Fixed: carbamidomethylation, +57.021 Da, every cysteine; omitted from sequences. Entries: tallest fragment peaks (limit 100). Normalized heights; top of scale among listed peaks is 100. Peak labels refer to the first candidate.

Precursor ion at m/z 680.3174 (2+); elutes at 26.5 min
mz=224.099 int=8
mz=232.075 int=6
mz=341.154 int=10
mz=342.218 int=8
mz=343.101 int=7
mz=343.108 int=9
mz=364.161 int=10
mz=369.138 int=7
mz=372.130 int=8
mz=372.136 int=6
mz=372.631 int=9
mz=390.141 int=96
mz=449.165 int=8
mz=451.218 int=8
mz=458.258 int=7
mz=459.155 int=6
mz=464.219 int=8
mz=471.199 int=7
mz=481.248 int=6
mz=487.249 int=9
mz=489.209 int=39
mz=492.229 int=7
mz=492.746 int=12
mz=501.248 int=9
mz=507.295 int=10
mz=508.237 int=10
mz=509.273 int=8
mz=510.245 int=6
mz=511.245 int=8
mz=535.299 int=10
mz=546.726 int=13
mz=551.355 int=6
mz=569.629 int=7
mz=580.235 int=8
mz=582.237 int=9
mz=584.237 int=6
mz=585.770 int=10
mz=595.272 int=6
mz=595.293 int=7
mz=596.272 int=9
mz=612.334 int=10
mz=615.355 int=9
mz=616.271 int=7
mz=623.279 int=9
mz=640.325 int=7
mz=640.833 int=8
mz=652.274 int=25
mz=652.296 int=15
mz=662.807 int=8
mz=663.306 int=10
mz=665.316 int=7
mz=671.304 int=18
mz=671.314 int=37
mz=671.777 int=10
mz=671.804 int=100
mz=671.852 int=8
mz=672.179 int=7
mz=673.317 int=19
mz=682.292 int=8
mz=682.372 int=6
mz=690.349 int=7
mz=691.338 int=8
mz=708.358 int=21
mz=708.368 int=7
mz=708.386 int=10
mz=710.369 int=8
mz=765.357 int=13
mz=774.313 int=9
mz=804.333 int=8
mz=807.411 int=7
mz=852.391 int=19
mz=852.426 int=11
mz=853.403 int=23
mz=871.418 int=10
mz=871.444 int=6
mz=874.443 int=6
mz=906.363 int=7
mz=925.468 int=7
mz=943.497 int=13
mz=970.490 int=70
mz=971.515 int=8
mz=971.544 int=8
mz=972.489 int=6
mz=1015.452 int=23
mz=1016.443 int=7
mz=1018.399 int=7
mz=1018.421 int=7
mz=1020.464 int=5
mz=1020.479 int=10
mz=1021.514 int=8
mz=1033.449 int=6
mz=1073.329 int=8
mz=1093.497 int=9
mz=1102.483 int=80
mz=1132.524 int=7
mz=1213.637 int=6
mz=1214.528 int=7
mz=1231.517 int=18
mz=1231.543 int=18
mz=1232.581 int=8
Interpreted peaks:
- 390.141: y2+
- 489.209: y3+
- 652.274: y4+
- 765.357: y5+
- 852.391: y6+
- 1015.452: y7+
- 1102.483: y8+
- 1231.517: y9+
- 616.271: y9++
- 508.237: b4+
- 595.272: b5+
- 708.358: b6+
- 871.418: b7+
- 970.490: b8+
- 372.130: y2-H2O+
- 471.199: y3-H2O+
- 690.349: b6-H2O+
- 691.338: b6-NH3+
- 853.403: b7-H2O+
- 671.314: parent-H2O++
- 671.804: parent-NH3++
- 451.218: internal SYSI
Sequence: KESYSIYVY(+79.97)K
Conf.: 0.99
Also possible: n/a
Calculated monoisotopic mass: 1358.6159 Da
Precursor mass error: +3.2 ppm
Cleavages seen: 8 of 9

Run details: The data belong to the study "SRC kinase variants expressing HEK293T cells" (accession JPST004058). Biological source: Homo sapiens. Conditions of this sample: strain: HEK293T; material: cell lysate; extract: TiO2 phosphopeptide enrichment. Cleaved with trypsin.